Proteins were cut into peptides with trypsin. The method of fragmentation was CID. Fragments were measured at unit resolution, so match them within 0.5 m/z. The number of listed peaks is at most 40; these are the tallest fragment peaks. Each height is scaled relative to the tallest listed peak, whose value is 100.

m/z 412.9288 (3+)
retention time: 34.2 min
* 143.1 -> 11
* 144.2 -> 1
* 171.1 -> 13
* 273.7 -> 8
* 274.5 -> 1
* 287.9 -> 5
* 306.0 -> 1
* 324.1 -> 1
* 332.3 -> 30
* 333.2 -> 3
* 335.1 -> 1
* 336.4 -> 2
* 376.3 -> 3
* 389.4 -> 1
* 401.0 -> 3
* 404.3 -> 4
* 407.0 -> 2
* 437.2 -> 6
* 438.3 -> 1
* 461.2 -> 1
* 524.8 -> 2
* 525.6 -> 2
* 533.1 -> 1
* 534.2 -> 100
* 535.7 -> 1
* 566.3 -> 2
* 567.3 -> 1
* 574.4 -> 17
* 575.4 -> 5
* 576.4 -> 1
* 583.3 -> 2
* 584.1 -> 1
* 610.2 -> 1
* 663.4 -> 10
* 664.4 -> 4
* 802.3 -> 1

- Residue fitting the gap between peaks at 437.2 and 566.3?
  The spacing of 129.1 matches glutamate (E), whose residue mass is 129.0.

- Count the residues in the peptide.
  Residue count: 12.

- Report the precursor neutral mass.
  1235.765 Da, where the mass equals 3 times (m/z − 1.00728).

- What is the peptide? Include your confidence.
  AVGK(+6)VIPELNGK(+6)
Certainty: high, 99%

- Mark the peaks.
  143.1 (a2) | 171.1 (b2) | 287.9 (b6++) | 332.3 (y6++) | 336.4 (b7++) | 401.0 (b8++) | 407.0 (prec-H2O+++) | 437.2 (y4) | 438.3 (y4 isotope) | 534.2 (y10++) | 566.3 (y5) | 567.3 (y5 isotope) | 574.4 (b6) | 575.4 (b6 isotope) | 583.3 (y11++) | 663.4 (y6) | 664.4 (y6 isotope)

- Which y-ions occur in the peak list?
  y4, y5, y6, y10 and y11.

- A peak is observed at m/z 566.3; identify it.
  That's y5 at m/z 566.3, in other words the last 5 residues (ELNGK), charge 1+.